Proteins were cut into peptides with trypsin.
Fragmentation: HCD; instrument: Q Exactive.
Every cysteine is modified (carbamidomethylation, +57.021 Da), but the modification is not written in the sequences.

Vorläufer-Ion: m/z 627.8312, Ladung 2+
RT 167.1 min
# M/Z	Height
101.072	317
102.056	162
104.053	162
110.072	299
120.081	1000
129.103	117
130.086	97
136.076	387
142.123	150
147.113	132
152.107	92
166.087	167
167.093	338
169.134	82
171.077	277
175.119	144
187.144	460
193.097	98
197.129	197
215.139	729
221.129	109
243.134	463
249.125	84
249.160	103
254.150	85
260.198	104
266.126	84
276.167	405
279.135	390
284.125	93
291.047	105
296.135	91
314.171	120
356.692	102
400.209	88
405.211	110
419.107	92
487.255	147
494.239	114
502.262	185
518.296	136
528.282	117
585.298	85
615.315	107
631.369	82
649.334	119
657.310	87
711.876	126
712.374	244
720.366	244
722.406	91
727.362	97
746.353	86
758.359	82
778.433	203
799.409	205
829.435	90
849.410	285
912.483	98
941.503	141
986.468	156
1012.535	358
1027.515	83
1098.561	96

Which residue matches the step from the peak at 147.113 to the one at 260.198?
Delta = 113.085; match: leucine or isoleucine (L/I) (residue mass 113.084).

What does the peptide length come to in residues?
It contains 10 residues.

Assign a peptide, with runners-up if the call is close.
LEAYFEELLK
Estimated probability: 90%

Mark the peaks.
120.081 (F immonium), 215.139 (a2), 243.134 (b2), 136.076 (Y immonium), 1012.535 (y8), 778.433 (y6), 102.056 (E immonium), 941.503 (y7), 147.113 (y1), 314.171 (b3), 129.103 (y1-H2O), 260.198 (y2), 130.086 (y1-NH3), 631.369 (y5)

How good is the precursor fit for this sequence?
We calculate m/z 627.8345, so the error is -5.2 ppm.

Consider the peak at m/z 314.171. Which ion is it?
Ion b3 is the peak at m/z 314.171: the first 3 residues (LEA), charge 1+.